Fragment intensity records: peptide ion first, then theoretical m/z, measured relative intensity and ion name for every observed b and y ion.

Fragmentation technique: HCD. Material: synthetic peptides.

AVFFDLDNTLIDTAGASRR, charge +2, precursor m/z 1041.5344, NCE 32
171.113; 9 b2 | 175.119; 18 y1 | 318.181; 12 b3 | 546.311; 3 y5 |
580.277; 6 b5 | 637.844; 100 y12^2 | 693.361; 3 b6 | 695.358; 6 y13^2 |
718.395; 67 y7 | 751.900; 64 y14^2 | 808.388; 6 b7 | 809.413; 6 y15^2 |
833.422; 6 y8 | 956.482; 9 y17^2 | 1023.478; 9 b9 | 1274.681; 3 y12 |
1364.673; 3 b12

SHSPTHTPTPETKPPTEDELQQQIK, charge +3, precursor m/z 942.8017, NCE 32
147.113; 6 y1 | 225.098; 30 b2 | 260.197; 5 y2 | 312.130; 16 b3 |
388.255; 3 y3 | 423.199; 3 b8^2 | 510.231; 3 b5 | 516.314; 4 y4 |
586.770; 3 b11^2 | 637.294; 4 b12^2 | 644.373; 4 y5 | 647.290; 5 b6 |
664.838; 9 y11^2 | 701.341; 6 b13^2 | 713.365; 100 y12^2 | 748.337; 14 b7 |
749.868; 4 b14^2 | 757.457; 3 y6 | 777.412; 2 y13^2 | 827.936; 2 y14^2 |
886.499; 6 y7 | 940.984; 4 y16^2 | 946.438; 7 b9 | 970.953; 2 b18^2 |
1001.526; 5 y8 | 1035.474; 2 b19^2 | 1040.034; 9 y18^2 | 1090.558; 10 y19^2 |
1092.016; 3 b20^2 | 1130.569; 2 y9 | 1156.046; 4 b21^2 | 1172.533; 7 b11 |
1209.611; 2 y21^2 | 1220.075; 3 b22^2 | 1231.616; 5 y10 | 1258.137; 7 y22^2 |
1273.581; 3 b12 | 1301.653; 4 y23^2 | 1328.669; 15 y11 | 1340.646; 2 b24^2 |
1401.676; 17 b13 | 1425.722; 39 y12

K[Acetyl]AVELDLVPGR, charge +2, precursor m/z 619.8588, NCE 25
232.140; 2 y2 | 242.150; 31 b2 | 329.193; 100 y3 | 341.218; 30 b3 |
428.262; 16 y4 | 470.261; 14 b4 | 499.287; 1 y9^2 | 541.346; 11 y5 |
583.345; 9 b5 | 656.373; 27 y6 | 698.372; 7 b6 | 769.457; 24 y7 |
811.456; 15 b7 | 898.499; 39 y8 | 910.524; 31 b8 | 997.568; 46 y9 |
1068.605; 7 y10

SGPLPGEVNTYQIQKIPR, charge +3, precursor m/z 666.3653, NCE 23
242.114; 11 b3 | 355.198; 10 b4 | 680.391; 1 y11^2 | 773.423; 4 y13^2 |
821.949; 100 y14^2 | 878.491; 3 y15^2 | 927.018; 2 y16^2

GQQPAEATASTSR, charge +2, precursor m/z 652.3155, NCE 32
175.119; 1 y1 | 186.087; 29 b2 | 262.151; 1 y2 | 314.146; 13 b3 |
363.199; 2 y3 | 450.231; 5 y4 | 495.746; 12 y10^2 | 521.268; 7 y5 |
559.775; 1 y11^2 | 622.315; 13 y6 | 693.353; 18 y7 | 822.395; 9 y8 |
893.432; 9 y9 | 990.485; 100 y10 | 1118.544; 7 y11

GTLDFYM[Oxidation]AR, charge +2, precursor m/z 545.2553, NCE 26
159.076; 16 b2 | 175.119; 4 y1 | 246.156; 5 y2 | 272.160; 3 b3 |
352.165; 7 y5^2 | 387.187; 13 b4 | 393.191; 15 y3 | 466.221; 20 y7^2 |
516.745; 1 y8^2 | 534.256; 7 b5 | 556.255; 50 y4 | 697.319; 1 b6 |
703.323; 60 y5 | 818.350; 100 y6 | 931.434; 27 y7

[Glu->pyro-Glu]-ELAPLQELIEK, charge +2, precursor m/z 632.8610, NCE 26
147.113; 3 y1 | 276.155; 5 y2 | 296.160; 2 b3 | 389.239; 4 y3 |
393.213; 5 b4 | 485.284; 100 y8^2 | 502.324; 3 y4 | 506.297; 3 b5 |
520.803; 13 y9^2 | 631.366; 7 y5 | 759.425; 11 y6 | 763.398; 3 b7 |
872.509; 4 y7 | 969.562; 11 y8

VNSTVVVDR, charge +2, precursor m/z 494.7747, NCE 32
175.119; 40 y1 | 214.119; 37 b2 | 290.146; 6 y2 | 294.179; 2 y5^2 |
301.151; 7 b3 | 389.214; 22 y3 | 402.198; 3 b4 | 488.283; 71 y4 |
501.267; 2 b5 | 587.351; 56 y5 | 688.399; 36 y6 | 775.431; 100 y7 |
889.474; 35 y8

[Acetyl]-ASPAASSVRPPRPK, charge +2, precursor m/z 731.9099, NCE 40
147.113; 9 y1 | 201.087; 16 b2 | 244.166; 27 y2 | 298.140; 47 b3 |
369.177; 58 b4 | 400.267; 6 y3 | 425.275; 2 y7^2 | 440.214; 19 b5 |
468.791; 4 y8^2 | 497.319; 8 y4 | 512.307; 4 y9^2 | 527.246; 3 b6 |
547.825; 4 y10^2 | 583.344; 2 y11^2 | 594.372; 100 y5 | 610.331; 22 b12^2 |
631.870; 26 y12^2 | 658.857; 10 b13^2 | 675.386; 12 y13^2 | 750.473; 2 y6 |
869.448; 21 b9 | 936.574; 3 y8 | 1023.606; 5 y9 | 1063.553; 2 b11 |
1094.643; 5 y10 | 1165.680; 3 y11 | 1262.733; 4 y12

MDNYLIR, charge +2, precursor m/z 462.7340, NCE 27
175.119; 17 y1 | 247.075; 31 b2 | 288.203; 18 y2 | 361.118; 13 b3 |
401.287; 32 y3 | 524.181; 3 b4 | 564.350; 28 y4 | 637.265; 2 b5 |
678.393; 77 y5 | 793.420; 100 y6

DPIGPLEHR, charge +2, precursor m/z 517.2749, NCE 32
175.119; 7 y1 | 213.087; 22 b2 | 312.178; 13 y2 | 326.171; 12 b3 |
354.693; 12 y6^2 | 383.193; 10 b4 | 411.235; 4 y7^2 | 441.220; 4 y3 |
459.761; 14 y8^2 | 554.305; 3 y4 | 651.357; 36 y5 | 708.379; 100 y6 |
821.463; 21 y7